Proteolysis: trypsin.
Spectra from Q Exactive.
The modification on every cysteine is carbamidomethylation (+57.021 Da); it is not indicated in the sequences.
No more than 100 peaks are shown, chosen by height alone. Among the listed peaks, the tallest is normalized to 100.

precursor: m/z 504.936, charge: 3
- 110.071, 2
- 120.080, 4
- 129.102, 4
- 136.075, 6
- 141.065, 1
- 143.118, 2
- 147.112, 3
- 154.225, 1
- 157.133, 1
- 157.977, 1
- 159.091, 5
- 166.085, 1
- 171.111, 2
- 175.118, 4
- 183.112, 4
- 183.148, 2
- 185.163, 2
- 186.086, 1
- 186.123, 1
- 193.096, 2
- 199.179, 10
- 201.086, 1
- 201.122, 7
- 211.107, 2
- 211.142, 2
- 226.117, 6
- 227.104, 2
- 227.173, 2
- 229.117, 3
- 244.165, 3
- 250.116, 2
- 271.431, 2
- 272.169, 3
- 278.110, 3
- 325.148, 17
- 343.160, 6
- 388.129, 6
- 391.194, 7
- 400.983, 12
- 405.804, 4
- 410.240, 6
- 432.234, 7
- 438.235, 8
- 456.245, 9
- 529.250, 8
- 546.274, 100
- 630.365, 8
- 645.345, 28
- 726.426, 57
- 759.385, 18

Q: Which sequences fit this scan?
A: {"EVNLLGQNVNAWR": 0.99}

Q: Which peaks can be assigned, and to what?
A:
143.118	int LG-CO
159.091	imm. W
171.111	int LG
175.118	y1
186.086	int GQ
199.179	int LL-CO
201.122	a2
211.107	b2-H2O
227.173	int LL
229.117	b2
325.148	b3-H2O
343.160	b3
432.234	y3
438.235	b4-H2O
456.245	b4
529.250	y4-NH3
546.274	y4
645.345	y5
759.385	y6

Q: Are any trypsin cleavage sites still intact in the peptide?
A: Missed cleavages: none.

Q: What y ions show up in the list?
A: y1, y3, y4, y5 and y6.

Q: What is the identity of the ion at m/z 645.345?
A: For m/z 645.345, the assignment is y5: the last 5 residues (VNAWR), charge 1+.

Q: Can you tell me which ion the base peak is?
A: m/z 546.274: y4, the last 4 residues (NAWR), charge 1+.